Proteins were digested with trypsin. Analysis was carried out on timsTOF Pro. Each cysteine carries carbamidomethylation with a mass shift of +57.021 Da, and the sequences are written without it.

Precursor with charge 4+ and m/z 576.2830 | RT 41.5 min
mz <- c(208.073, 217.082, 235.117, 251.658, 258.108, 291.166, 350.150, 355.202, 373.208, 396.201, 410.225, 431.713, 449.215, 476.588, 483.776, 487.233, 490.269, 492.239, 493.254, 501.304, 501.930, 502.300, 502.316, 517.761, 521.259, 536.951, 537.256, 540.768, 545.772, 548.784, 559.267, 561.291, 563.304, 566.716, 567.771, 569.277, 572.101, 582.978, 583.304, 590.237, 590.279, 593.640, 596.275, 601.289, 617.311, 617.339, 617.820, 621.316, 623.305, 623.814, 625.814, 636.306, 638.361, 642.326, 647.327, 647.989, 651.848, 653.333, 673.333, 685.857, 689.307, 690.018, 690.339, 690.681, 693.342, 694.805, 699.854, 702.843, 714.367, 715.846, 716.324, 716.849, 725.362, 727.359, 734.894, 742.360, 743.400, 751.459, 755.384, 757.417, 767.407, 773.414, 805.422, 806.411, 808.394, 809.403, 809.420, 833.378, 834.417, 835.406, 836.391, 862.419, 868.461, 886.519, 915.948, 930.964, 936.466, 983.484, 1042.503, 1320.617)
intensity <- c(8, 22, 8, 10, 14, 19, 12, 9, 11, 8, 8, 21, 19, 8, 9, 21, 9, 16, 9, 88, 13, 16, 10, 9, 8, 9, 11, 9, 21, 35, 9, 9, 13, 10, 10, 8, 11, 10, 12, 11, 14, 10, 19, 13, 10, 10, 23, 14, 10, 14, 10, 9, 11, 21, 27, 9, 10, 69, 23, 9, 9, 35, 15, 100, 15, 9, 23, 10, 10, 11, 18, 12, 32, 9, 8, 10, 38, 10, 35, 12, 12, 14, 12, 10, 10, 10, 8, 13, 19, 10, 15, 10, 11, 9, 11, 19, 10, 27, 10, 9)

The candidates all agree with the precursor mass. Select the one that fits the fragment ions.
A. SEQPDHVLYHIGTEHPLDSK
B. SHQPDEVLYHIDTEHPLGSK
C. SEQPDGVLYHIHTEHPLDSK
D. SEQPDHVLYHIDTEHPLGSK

SEQPDHVLYHIDTEHPLGSK, labeled D.

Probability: 99%
Peak labels:
b2: 217.082
y3: 291.166
PDHV internal: 449.215
y9^2: 492.239
y5: 501.304
y14^3: 536.951
y10^2: 548.784
y11^2: 617.311
y6: 638.361
y17^3: 653.333
b18^3: 690.339
PDHVLY internal: 725.362
y13^2: 755.384
y7: 767.407
y8: 868.461
y16^2: 930.964
y9: 983.484